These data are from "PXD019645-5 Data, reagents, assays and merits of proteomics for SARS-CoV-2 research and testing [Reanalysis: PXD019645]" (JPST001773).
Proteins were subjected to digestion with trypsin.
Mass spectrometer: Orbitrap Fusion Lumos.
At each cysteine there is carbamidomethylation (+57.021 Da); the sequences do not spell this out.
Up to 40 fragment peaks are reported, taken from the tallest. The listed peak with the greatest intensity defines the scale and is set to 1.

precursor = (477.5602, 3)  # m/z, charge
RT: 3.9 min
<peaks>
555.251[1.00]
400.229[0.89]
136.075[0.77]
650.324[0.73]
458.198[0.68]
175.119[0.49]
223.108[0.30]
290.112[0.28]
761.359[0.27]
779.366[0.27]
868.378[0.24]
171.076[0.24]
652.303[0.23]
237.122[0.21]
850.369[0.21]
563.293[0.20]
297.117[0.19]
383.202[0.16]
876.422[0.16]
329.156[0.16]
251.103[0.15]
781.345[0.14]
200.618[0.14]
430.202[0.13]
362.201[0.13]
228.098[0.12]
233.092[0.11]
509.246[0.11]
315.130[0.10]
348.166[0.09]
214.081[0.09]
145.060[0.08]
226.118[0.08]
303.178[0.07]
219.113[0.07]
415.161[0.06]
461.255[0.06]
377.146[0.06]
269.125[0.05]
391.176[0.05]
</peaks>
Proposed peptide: GRDEPPESYPQR (99%)
Modifications: none | Calculated monoisotopic mass: 1429.6586 Da | Mass error: +0.1 ppm | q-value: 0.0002 | Measured neutral mass: 1429.659 Da
Peak labels:
- imm Y, 136.08
- y1, 175.12
- y3++, 200.62
- int SY-CO, 223.11
- int PQ, 226.12
- int SY-H2O, 233.09
- int SY, 251.10
- b5-H2O++, 269.13
- y2, 303.18
- b3, 329.16
- y3-NH3, 383.20
- b7++, 391.18
- y3, 400.23
- y7-NH3++, 430.20
- b4, 458.20
- b5, 555.25
- y4, 563.29
- y5, 650.32
- b6, 652.30
- y6-H2O, 761.36
- y6, 779.37
- b7, 781.35
- b8-H2O, 850.37
- b8, 868.38
- y7, 876.42